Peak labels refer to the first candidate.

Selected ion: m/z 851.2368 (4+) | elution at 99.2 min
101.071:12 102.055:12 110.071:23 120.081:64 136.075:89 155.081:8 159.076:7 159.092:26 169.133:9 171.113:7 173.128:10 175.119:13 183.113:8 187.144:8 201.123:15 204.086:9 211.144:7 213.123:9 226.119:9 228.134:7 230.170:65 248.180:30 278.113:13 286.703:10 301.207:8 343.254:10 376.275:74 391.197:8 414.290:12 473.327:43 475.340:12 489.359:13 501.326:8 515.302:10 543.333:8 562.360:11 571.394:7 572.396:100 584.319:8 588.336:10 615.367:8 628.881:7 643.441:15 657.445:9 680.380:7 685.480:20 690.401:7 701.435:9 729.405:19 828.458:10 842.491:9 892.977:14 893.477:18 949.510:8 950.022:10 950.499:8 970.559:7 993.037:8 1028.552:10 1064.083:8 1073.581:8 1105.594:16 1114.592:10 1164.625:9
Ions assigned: 101.071 = immonium Q; 102.055 = immonium E; 136.075 = immonium Y; 230.170 = cleaved tag; 286.703 = y3++; 301.207 = b1; 376.275 = y1; 391.197 = int YNL; 475.340 = y2; 515.302 = b3; 572.396 = y3; 685.480 = y4; 828.458 = b13++; 892.977 = b14++; 893.477 = b14++ iso1; 949.510 = b15++; 993.037 = b16++; 1028.552 = b17++; 1064.083 = b18++; 1105.594 = b19-H2O++; 1114.592 = b19++
Best candidate: (+229.16)-AVDQSVLLM(+15.99)RPEAELSAATVYNLLPVK(+229.16), probability 98%
PTMs: a TMT 6/10/11-plex tag on the N-terminus, oxidation on M9 and a TMT 6/10/11-plex tag on K27 | Chemical formula: C147[13C]8H259N35[15N]2O45S | Matched intensity: 49% | Backbone bonds with an ion: 13 of 26 | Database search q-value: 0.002 | Source protein: Alpha-2-macroglobulin (A2M, Q7SIH1) | Measured neutral mass: 3400.918 Da | Order not shown by the fragments: V2-D3, Q4-A13, V20-L23

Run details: The sample comes from Bos taurus. Experimental condition: material: serum; time: 12-24 h after calving; mixed groups: retained placenta and physiologic puerperium samples plus pooled internal standard. Enzyme used for proteolysis: trypsin. Recorded on Q Exactive.